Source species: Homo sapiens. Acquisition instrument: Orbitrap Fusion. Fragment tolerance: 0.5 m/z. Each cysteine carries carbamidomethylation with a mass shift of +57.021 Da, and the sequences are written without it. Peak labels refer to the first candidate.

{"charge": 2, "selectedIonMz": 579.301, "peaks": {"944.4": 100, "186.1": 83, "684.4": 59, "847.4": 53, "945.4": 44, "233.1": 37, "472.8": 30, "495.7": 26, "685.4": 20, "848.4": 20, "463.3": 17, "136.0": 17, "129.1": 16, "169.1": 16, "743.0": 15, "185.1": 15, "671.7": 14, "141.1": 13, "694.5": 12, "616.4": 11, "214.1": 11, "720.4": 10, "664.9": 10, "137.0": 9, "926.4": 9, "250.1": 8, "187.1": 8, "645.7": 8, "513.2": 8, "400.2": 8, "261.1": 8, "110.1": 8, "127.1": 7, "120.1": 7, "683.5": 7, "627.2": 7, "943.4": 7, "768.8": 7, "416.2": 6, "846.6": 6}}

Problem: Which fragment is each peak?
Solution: 185.1 y1 +R(+10), 400.2 y3 +QS, 684.4 y6 +GNI, 847.4 y7 +Y, 944.4 y8 +P, 472.8 y8^2, 214.1 b2 +NV, 926.4 y8-H2O, 186.1 a2, 513.2 y4 or b5-H2O, 136.0 immonium Y, 685.4 y6 isotope, 848.4 y7 isotope, 945.4 y8 isotope

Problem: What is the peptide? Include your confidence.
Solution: {"NVPYGNIQSR(+10)": "99%"}

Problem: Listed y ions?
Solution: y1, y3, y6, y7 and y8.

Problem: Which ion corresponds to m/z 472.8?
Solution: The ion y8^2 accounts for m/z 472.8: the last 8 residues (PYGNIQSR), charge 2+.

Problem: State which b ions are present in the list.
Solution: b2.

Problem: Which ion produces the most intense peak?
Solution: m/z 944.4 is labelled y8, which refers to the last 8 residues (PYGNIQSR), charge 1+.